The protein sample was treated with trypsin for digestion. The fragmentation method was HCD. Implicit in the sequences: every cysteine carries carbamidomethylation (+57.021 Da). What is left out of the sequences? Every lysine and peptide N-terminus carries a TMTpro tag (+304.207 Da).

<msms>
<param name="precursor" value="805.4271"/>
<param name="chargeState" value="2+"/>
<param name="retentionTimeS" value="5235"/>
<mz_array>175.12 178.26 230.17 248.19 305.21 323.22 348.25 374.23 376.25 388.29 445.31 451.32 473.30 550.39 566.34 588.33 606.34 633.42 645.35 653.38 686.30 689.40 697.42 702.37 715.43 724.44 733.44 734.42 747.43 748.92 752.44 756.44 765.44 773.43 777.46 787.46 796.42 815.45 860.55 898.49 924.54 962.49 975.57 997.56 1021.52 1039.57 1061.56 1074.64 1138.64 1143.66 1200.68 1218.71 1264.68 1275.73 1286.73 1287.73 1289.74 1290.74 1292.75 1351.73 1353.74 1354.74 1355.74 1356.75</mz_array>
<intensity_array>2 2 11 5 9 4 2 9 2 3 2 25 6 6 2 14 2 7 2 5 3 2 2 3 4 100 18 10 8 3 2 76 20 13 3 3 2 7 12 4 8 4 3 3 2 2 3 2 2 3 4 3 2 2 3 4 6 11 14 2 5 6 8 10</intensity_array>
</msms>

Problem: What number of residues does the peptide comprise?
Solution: 9 residues long.

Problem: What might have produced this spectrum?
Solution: {"S[Phospho]VDGGLM[Oxidation]VK": "very strong"}

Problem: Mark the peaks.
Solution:
* 305.21 = cleaved tag
* 451.32 = y_1
* 473.30 = b_2-H3PO4
* 550.39 = y_2
* 588.33 = b_3-H3PO4
* 633.42 = y_3-CH4SO
* 645.35 = b_4-H3PO4
* 686.30 = b_3
* 697.42 = y_3
* 702.37 = b_5-H3PO4
* 756.44 = p-H3PO4^2
* 773.43 = p-CH4SO^2
* 796.42 = p-H2O^2
* 815.45 = b_6-H3PO4
* 860.55 = y_6-CH4SO
* 924.54 = y_6
* 962.49 = b_7-H3PO4
* 975.57 = y_7-CH4SO
* 1039.57 = y_7
* 1061.56 = b_8-H3PO4
* 1074.64 = y_8-CH4SO
* 1138.64 = y_8

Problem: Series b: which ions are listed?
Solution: b3.

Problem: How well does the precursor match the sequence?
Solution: The calculated value is m/z 805.4294, and the resulting error is -2.9 ppm.

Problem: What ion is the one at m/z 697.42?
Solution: You are looking at y_3 at m/z 697.42, which corresponds to the last 3 residues (MVK), charge 1+.

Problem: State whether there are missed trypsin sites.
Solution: Count: 0.